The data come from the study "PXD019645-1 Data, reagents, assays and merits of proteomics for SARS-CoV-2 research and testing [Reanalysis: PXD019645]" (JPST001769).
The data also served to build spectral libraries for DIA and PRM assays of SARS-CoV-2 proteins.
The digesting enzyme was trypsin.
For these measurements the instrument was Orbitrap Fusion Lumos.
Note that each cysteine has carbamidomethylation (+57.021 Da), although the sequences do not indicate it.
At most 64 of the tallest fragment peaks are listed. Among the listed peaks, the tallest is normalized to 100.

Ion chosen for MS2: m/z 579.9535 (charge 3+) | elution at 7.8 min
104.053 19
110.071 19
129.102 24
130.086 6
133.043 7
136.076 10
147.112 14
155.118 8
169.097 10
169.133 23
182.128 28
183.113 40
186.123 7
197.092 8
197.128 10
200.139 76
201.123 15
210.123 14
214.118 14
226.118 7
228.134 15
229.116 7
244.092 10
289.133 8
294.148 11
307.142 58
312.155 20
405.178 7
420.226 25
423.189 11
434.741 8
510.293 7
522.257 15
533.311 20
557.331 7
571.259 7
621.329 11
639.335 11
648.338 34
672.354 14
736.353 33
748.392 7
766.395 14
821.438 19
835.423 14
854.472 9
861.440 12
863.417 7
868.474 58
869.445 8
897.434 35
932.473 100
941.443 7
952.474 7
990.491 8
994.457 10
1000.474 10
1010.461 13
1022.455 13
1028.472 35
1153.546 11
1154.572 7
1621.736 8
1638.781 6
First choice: VNENKYENVDLLCK
P(correct): 99%
Elemental formula: C74H120N20O26S
Precursor error: -1.0 ppm
Matched intensity: 25%
Cleavages seen: 10 of 13
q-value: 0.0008
Stretches of unproven order: E3-K5, N8-V9
Peak labels:
ion	m/z
y1	147.112
y2	307.142
y3	420.226
y4	533.311
y5	648.338
y7	861.440
y8	990.491
y9	1153.546
y13	1638.781
b2	214.118
y1-H2O	129.102
y1-NH3	130.086
y2-H2O	289.133
y13-NH3	1621.736
b2-NH3	197.092
a2	186.123
imm. C(cam)	133.043
imm. Y	136.076